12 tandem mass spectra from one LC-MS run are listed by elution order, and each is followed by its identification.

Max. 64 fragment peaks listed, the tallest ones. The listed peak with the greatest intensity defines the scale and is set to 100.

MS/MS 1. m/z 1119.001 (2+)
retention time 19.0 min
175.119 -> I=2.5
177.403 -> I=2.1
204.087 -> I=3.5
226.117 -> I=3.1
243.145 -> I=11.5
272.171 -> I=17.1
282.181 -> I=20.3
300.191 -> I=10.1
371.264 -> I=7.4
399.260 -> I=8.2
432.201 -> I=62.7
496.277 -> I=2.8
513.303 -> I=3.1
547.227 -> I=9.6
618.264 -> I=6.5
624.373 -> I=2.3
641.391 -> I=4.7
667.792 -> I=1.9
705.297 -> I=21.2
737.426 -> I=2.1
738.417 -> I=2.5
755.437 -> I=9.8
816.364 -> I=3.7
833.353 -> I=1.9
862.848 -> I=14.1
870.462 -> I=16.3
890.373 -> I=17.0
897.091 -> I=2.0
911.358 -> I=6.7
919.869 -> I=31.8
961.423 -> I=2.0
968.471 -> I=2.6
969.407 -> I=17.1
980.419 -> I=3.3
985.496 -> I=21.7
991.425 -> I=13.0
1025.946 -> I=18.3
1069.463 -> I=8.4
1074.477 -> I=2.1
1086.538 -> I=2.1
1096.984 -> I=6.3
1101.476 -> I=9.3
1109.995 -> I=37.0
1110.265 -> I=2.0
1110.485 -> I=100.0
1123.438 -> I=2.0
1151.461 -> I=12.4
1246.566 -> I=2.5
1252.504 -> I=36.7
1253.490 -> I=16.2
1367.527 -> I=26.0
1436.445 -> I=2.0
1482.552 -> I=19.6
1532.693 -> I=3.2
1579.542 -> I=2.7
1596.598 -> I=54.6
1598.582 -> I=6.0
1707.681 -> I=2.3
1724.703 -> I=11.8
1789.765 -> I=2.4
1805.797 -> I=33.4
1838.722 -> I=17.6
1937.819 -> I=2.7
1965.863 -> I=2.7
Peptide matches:
1. VSLVNKNDDTCTGQSADCPRN | highly likely, 95%
2. VSLVNKNDDTCGTQSADCPRN | less likely, 5%
The order of two neighbouring residues is in doubt.
Observed mass: 2235.987 Da
Matched peaks for the first candidate:
mz,ion
243.145,NK internal
282.181,b3-H2O
300.191,b3
371.264,a4
399.260,b4
496.277,b5-NH3
513.303,b5
624.373,b6-NH3
641.391,b6
737.426,b7-H2O
738.417,b7-NH3
755.437,b7
862.848,y16++
870.462,b8
890.373,y8
911.358,y17-NH3++
919.869,y17++
968.471,b9-NH3
969.407,y18++
985.496,b9
1025.946,y19++
1069.463,y20++
1086.538,b10
1109.995,precursor-H2O++
1110.485,precursor-NH3++
1151.461,y11
1252.504,y12
1367.527,y13
1482.552,y14
1596.598,y15
1707.681,y16-NH3
1724.703,y16
1838.722,y17
1937.819,y18

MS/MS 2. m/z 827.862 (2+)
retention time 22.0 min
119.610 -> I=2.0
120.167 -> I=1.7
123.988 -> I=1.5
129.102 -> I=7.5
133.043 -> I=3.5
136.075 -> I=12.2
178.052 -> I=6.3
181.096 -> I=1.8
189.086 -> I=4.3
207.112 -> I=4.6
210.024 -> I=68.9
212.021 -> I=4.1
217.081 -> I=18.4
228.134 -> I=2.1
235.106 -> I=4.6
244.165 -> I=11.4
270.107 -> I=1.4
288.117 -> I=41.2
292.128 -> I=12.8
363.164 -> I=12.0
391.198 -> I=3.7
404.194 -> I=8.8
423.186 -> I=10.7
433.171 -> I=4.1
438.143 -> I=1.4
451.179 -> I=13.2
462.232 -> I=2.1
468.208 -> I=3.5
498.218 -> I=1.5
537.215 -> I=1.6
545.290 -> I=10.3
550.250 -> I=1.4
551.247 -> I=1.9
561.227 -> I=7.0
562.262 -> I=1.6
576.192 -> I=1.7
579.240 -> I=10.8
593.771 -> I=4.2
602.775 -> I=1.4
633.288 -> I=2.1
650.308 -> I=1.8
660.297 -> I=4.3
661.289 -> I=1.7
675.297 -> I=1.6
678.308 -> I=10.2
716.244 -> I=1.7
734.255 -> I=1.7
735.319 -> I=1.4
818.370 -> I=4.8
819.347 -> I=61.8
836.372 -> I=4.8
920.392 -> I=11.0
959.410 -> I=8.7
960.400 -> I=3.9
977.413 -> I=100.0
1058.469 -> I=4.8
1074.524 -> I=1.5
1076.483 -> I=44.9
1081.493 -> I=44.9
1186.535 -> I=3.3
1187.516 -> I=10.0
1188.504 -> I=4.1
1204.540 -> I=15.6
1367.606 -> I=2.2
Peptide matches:
1. SEAYQVGTPCSACPKN | highly likely, 90%
Observed mass: 1653.709 Da
Matched peaks:
mz,ion
136.075,Y immonium
189.086,a2
207.112,AY-CO internal
217.081,b2
228.134,QV internal
235.106,AY internal
270.107,b3-H2O
288.117,b3
292.128,YQ internal
363.164,AYQ internal
391.198,YQV internal
423.186,a4
433.171,b4-H2O
451.179,b4
462.232,AYQV internal
551.247,a5
561.227,b5-H2O
579.240,b5
593.771,y12-H2O++
602.775,y12++
650.308,a6
660.297,b6-H2O
661.289,b6-NH3
675.297,y13-H2O++
678.308,b6
735.319,b7
818.370,b8-H2O
819.347,y8
836.372,b8
920.392,y9
959.410,y10-H2O
960.400,y10-NH3
977.413,y10
1058.469,y11-H2O
1076.483,y11
1186.535,y12-H2O
1187.516,y12-NH3
1204.540,y12
1367.606,y13

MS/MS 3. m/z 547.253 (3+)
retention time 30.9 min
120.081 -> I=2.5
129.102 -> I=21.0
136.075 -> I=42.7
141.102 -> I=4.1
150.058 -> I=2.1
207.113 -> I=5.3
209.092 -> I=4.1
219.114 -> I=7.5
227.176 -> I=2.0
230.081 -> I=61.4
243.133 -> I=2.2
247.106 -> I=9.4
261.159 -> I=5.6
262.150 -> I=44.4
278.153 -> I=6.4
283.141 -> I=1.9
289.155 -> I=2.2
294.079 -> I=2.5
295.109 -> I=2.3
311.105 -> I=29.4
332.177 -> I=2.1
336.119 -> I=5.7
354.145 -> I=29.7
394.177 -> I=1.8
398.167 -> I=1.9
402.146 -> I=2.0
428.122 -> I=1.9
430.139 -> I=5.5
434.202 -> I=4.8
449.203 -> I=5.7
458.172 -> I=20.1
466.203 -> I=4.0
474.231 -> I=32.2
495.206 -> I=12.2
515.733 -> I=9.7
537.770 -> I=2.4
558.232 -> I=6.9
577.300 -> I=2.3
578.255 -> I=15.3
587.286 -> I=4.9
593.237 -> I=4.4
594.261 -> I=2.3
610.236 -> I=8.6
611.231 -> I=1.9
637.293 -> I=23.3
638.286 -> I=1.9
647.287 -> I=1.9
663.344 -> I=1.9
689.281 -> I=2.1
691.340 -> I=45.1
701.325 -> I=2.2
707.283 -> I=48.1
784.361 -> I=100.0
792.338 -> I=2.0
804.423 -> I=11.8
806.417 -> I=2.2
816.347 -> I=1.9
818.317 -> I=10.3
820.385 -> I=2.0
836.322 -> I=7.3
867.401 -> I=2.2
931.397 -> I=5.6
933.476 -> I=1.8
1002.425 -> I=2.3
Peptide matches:
1. NKDGYLIEPDGCKMG | highly likely, 90%
Observed mass: 1638.737 Da
Matched peaks:
mz,ion
136.075,Y immonium
336.119,DGY internal
354.145,y7++
398.167,b4-NH3
449.203,DGYL internal
466.203,y9-H2O++
495.206,y5
578.255,b5
610.236,y6
663.344,a6
689.281,y7-H2O
691.340,b6
707.283,y7
804.423,b7
818.317,y8-H2O
836.322,y8
931.397,y9-H2O

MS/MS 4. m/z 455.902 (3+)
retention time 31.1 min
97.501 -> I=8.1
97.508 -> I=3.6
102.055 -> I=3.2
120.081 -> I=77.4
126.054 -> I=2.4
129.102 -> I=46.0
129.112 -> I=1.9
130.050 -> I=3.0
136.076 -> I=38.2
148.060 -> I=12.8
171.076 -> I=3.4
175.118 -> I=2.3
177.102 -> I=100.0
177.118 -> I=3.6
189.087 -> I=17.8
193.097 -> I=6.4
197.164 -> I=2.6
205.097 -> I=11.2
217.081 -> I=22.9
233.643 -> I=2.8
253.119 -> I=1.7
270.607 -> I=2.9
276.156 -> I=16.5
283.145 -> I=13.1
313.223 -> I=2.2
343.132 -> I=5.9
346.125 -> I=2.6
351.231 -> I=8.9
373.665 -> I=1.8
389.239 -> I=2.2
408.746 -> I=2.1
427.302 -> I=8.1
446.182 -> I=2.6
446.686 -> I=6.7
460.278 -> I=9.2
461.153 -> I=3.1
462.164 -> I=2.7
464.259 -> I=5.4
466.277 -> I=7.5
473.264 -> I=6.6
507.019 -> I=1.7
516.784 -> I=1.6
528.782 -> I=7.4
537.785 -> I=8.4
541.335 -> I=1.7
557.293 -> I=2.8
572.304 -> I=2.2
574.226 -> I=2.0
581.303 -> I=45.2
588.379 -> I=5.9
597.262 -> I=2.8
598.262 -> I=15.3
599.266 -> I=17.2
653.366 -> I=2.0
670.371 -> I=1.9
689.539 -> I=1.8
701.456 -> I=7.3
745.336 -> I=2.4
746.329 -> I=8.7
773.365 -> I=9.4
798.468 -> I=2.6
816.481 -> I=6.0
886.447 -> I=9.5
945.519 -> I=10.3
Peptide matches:
1. GFSEEDLKAIKE | almost certain, 99%
Observed mass: 1364.684 Da
Matched peaks:
mz,ion
102.055,E immonium
120.081,F immonium
130.050,y1-H2O
148.060,y1
177.102,a2
189.087,SE-CO internal
205.097,b2
217.081,SE internal
276.156,y2
313.223,LKA internal
346.125,SEE internal
351.231,y6++
389.239,y3
408.746,y7++
460.278,y4
461.153,SEED internal
464.259,y8-H2O++
473.264,y8++
528.782,y9-H2O++
537.785,y9++
572.304,y10-H2O++
581.303,y10++
588.379,y5
701.456,y6
798.468,y7-H2O
816.481,y7
945.519,y8

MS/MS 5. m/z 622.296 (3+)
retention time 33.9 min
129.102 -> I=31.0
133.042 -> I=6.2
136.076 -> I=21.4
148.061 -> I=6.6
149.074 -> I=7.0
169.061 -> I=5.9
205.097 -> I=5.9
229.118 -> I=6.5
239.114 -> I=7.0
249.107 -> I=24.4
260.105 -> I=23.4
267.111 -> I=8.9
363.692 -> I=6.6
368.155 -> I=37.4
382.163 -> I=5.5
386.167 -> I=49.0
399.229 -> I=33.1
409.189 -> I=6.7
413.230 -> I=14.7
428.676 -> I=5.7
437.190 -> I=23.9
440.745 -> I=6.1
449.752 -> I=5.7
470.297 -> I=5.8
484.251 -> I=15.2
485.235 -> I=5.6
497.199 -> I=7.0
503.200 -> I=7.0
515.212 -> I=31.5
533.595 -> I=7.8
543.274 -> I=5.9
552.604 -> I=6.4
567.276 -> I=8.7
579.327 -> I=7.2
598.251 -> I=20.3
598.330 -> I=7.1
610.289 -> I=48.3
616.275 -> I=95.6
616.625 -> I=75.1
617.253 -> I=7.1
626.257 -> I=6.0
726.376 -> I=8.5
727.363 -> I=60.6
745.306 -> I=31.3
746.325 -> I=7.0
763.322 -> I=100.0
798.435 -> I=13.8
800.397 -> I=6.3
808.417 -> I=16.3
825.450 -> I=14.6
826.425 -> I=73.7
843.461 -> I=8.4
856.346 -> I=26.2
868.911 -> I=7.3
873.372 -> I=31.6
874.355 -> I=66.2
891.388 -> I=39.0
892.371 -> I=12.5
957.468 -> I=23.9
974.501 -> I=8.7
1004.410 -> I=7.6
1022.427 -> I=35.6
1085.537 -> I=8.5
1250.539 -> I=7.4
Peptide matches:
1. QGTSKIEVMQFTEHTE | almost certain, 99%
Observed mass: 1863.866 Da
Matched peaks:
mz,ion
148.061,y1
169.061,b2-NH3
229.118,EV internal
239.114,HT internal
249.107,y2
260.105,MQ internal
267.111,EH internal
363.692,b7-H2O++
368.155,y3-H2O
382.163,y6++
386.167,y3
413.230,b8-H2O++
437.190,y7-H2O++
470.297,KIEV internal
484.251,b5-H2O
485.235,b5-NH3
497.199,y4-H2O
503.200,y8-NH3++
515.212,y4
543.274,b10-NH3++
598.251,y5-H2O
598.330,b6-NH3
616.625,precursor-NH3+++
617.253,y10-NH3++
726.376,b7-H2O
727.363,b7-NH3
745.306,y6-H2O
763.322,y6
825.450,b8-H2O
826.425,b8-NH3
843.461,b8
868.911,y15++
873.372,y7-H2O
874.355,y7-NH3
891.388,y7
957.468,b9-NH3
974.501,b9
1004.410,y8-H2O
1022.427,y8
1085.537,b10-NH3
1250.539,y10

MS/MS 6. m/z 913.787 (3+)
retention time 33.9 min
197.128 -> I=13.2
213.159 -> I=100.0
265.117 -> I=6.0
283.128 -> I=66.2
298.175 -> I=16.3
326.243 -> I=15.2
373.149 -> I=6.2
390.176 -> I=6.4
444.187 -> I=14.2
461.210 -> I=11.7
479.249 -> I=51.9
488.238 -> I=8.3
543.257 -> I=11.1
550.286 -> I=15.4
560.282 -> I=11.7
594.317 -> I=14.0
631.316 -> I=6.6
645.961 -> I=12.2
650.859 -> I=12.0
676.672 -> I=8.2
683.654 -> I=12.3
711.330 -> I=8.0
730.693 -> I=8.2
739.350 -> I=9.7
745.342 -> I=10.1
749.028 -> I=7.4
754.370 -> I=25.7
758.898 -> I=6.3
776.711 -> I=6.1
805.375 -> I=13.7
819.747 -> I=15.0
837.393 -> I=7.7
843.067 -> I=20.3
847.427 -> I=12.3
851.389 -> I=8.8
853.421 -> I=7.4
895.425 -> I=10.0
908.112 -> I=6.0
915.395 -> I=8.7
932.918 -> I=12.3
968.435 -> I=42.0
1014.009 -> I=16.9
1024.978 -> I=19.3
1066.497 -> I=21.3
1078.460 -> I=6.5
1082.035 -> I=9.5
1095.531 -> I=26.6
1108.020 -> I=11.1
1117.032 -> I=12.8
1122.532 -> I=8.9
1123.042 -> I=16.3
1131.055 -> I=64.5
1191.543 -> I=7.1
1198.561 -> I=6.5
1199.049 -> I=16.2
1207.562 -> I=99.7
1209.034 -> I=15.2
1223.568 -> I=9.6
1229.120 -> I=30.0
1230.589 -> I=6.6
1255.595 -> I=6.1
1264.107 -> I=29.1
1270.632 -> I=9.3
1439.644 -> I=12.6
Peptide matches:
1. VILPNNDRHQITDTTNGHYAPVTY | highly likely, 90%
Observed mass: 2738.339 Da
Matched peaks:
mz,ion
197.128,PV internal
213.159,b2
265.117,y2-H2O
283.128,y2
298.175,PVT internal
326.243,b3
479.249,y4
550.286,y5
594.317,b10++
650.859,b11++
758.898,b13++
805.375,y21+++
843.067,y22+++
908.112,precursor-NH3+++
1014.009,b18++
1095.531,b19++
1122.532,y10
1131.055,b20++
1198.561,y21-H2O++
1199.049,y21-NH3++
1207.562,y21++
1223.568,y11
1229.120,b22++
1255.595,y22-NH3++
1264.107,y22++
1270.632,b23-H2O++
1439.644,y13

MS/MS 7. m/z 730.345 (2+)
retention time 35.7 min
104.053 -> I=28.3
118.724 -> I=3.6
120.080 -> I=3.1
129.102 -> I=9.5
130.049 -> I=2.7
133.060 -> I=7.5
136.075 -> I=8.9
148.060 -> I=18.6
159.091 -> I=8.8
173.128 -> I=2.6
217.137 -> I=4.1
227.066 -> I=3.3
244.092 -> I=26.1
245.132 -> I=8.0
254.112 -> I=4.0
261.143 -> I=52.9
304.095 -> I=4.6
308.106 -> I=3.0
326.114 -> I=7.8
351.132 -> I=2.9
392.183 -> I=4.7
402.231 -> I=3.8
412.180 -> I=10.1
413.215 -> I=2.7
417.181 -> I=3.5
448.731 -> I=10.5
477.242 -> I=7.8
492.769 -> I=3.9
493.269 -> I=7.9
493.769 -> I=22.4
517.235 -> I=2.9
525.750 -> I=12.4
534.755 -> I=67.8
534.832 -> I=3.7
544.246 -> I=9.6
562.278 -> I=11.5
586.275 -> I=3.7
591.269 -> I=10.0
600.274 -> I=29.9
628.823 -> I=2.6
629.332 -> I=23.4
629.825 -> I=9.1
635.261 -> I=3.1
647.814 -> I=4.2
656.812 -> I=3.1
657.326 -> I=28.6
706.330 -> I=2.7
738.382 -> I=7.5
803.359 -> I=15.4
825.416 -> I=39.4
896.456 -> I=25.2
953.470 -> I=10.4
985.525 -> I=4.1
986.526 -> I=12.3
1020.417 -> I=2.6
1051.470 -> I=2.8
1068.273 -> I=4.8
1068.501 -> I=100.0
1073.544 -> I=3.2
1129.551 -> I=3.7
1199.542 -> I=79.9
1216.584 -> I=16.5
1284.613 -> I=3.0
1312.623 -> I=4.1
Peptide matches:
1. DQSGRLPAAGDMLE | almost certain, 99%
Observed mass: 1458.675 Da
Matched peaks:
mz,ion
104.053,M immonium
130.049,y1-H2O
148.060,y1
217.137,ML-CO internal
227.066,b2-NH3
244.092,b2
245.132,ML internal
261.143,y2
304.095,GDM internal
392.183,y3
412.180,PAAGD internal
413.215,b8++
417.181,GDML internal
448.731,b9++
477.242,b10++
525.750,b11-H2O++
534.755,b11++
544.246,b5
591.269,b12-H2O++
600.274,b12++
629.332,a6
635.261,y6
647.814,b13-H2O++
656.812,b13++
657.326,b6
803.359,y8
825.416,b8
896.456,b9
953.470,b10
1051.470,b11-NH3
1068.501,b11
1129.551,y11
1199.542,b12
1216.584,y12
1312.623,b13

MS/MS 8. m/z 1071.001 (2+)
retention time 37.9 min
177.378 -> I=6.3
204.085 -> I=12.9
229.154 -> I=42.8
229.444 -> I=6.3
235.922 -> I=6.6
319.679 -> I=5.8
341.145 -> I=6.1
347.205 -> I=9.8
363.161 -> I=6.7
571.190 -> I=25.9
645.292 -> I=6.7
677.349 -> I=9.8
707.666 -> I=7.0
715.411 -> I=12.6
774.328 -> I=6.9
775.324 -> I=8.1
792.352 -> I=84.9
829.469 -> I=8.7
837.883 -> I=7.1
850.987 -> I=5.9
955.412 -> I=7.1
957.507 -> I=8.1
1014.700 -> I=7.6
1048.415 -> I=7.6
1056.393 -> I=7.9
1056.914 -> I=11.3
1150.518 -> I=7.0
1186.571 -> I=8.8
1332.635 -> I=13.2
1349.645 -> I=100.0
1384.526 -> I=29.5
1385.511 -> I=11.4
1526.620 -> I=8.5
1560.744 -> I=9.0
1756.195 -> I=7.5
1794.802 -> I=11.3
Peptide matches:
1. KAFPSAINQDNYPNGGFTAE | highly likely, 90%
Observed mass: 2139.987 Da
Matched peaks:
mz,ion
347.205,b3
715.411,b7
774.328,y8-H2O
775.324,y8-NH3
792.352,y8
829.469,b8
837.883,b16++
955.412,y9
957.507,b9
1186.571,b11
1332.635,b12-NH3
1349.645,b12
1560.744,b14
1794.802,y17

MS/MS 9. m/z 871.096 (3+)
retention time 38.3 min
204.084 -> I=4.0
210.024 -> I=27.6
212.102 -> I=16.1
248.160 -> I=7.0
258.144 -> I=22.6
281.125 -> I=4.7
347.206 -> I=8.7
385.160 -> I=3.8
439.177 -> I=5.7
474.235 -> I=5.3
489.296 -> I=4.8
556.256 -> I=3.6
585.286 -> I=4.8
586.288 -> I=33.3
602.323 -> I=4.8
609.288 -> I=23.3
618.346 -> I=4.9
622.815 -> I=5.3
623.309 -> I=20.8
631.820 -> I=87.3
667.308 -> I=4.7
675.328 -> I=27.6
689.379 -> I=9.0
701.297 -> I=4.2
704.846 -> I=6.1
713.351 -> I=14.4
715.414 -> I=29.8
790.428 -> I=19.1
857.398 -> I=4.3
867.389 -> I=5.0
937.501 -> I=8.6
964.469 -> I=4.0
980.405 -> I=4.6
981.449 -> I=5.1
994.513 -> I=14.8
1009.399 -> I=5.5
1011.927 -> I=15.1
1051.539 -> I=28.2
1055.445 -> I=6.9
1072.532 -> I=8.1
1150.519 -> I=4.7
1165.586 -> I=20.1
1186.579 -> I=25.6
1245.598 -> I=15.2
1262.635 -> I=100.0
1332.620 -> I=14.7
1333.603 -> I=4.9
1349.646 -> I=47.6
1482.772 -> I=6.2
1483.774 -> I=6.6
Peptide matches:
1. KAFPSAINQDNYPNGGFTAEQITK | almost certain, 99%
Observed mass: 2610.266 Da
Matched peaks:
mz,ion
212.102,PN internal
248.160,y2
347.206,b3
489.296,y4
585.286,b11-NH3++
602.323,b6
618.346,y5
622.815,y12-H2O++
623.309,y12-NH3++
631.820,y12++
675.328,b12++
689.379,y6
704.846,y13-NH3++
713.351,y13++
715.414,b7
790.428,y7
937.501,y8
994.513,y9
1051.539,y10
1072.532,b10
1165.586,y11
1186.579,b11
1245.598,y12-NH3
1262.635,y12
1332.620,b12-NH3
1349.646,b12

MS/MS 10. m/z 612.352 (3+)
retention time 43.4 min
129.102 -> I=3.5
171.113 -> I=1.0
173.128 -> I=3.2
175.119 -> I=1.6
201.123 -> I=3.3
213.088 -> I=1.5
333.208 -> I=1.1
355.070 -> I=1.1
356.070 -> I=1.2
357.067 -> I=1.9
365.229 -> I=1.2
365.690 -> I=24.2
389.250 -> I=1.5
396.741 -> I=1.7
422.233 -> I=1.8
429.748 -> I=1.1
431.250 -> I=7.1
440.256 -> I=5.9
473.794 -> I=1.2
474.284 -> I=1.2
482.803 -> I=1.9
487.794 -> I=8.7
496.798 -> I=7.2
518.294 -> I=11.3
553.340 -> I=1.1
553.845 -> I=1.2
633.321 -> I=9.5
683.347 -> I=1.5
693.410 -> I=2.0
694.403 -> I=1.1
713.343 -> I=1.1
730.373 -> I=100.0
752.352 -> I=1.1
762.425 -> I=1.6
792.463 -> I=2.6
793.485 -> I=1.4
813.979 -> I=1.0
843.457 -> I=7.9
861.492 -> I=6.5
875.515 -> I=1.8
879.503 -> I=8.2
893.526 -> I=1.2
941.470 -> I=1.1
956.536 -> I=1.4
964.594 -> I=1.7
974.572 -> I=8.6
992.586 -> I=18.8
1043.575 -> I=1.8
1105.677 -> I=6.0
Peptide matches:
1. KHVQSLVSLIPDETLR | almost certain, 99%
Observed mass: 1834.034 Da
Matched peaks:
mz,ion
173.128,SL-CO internal
175.119,y1
201.123,SL internal
213.088,PD internal
365.229,b3
365.690,y6++
389.250,y3
396.741,b7++
422.233,y7++
431.250,b8-H2O++
440.256,b8++
487.794,b9-H2O++
496.798,b9++
518.294,y4
553.340,b10++
553.845,b10++ isotope
633.321,y5
693.410,b6
713.343,y6-NH3
730.373,y6
792.463,b7
843.457,y7
861.492,b8-H2O
879.503,b8
956.536,y8
964.594,a9
974.572,b9-H2O
992.586,b9
1043.575,y9
1105.677,b10

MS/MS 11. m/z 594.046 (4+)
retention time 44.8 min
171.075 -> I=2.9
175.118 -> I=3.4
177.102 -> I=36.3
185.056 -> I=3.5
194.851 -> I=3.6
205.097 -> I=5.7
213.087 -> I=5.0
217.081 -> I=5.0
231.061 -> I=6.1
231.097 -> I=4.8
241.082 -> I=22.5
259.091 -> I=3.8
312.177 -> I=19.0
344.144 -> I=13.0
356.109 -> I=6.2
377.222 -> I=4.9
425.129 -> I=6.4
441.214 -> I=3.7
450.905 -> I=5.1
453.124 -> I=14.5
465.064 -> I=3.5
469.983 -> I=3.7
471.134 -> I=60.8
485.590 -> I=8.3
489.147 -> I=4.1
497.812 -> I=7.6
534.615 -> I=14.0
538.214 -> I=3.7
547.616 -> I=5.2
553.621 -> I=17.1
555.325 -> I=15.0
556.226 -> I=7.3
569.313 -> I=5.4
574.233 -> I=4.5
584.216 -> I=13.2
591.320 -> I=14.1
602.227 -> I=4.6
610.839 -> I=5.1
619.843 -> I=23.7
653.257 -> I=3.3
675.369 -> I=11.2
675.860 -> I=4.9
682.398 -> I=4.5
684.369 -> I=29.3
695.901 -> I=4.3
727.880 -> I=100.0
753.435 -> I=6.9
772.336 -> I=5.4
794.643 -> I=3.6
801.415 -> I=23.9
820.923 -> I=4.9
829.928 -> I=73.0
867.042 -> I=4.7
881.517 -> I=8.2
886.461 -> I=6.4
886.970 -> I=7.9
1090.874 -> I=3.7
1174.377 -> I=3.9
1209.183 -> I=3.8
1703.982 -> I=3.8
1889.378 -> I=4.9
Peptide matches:
1. EEDDLLGFSEEDLKAIKEHR | almost certain, 99%
Observed mass: 2372.155 Da
Matched peaks:
mz,ion
175.118,y1
177.102,GF-CO internal
205.097,GF internal
217.081,SE internal
231.061,DD internal
231.097,a2
241.082,b2-H2O
259.091,b2
312.177,y2
344.144,DDL internal
356.109,b3-H2O
377.222,y6++
441.214,y3
471.134,b4-H2O
485.590,y12+++
489.147,b4
497.812,y8++
534.615,y13+++
553.621,y14+++
555.325,y9++
569.313,y4
574.233,a5
584.216,b5-H2O
591.320,y15+++
602.227,b5
610.839,y10-H2O++
619.843,y10++
675.369,y11-H2O++
675.860,y11-NH3++
682.398,y5
684.369,y11++
727.880,y12++
753.435,y6
772.336,b7
801.415,y13++
820.923,y14-H2O++
829.928,y14++
881.517,y7
886.461,y15++
886.970,y15++ isotope

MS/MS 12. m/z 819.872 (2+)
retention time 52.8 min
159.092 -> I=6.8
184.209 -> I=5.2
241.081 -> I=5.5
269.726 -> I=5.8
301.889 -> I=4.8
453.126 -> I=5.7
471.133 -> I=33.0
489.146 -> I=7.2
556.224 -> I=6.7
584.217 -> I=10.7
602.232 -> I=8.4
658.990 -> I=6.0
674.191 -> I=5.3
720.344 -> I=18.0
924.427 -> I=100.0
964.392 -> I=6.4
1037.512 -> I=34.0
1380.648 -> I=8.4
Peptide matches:
1. EEDDLLGFSEEDLK | highly likely, 90%
Observed mass: 1637.729 Da
Matched peaks:
mz,ion
241.081,b2-H2O
471.133,b4-H2O
489.146,b4
584.217,b5-H2O
602.232,b5
720.344,y6
924.427,y8
1037.512,y9
1380.648,y12

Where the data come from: Venom (10 µg) reduced, alkylated, digested with trypsin/Glu-C/chymotrypsin at high and low ratios (MELD), pooled; nanoLC (HSS T3 C18) on Q Exactive Plus, positive mode, Top12 DDA. Recorded for this sample: organism: Tityus metuendus; material: crude soluble venom; extract: multi-enzymatic limited digestion (trypsin, Glu-C, chymotrypsin); method: nanoLC-MS/MS, Q Exactive Plus, positive mode, DDA Top12. Precursor fragmentation: HCD.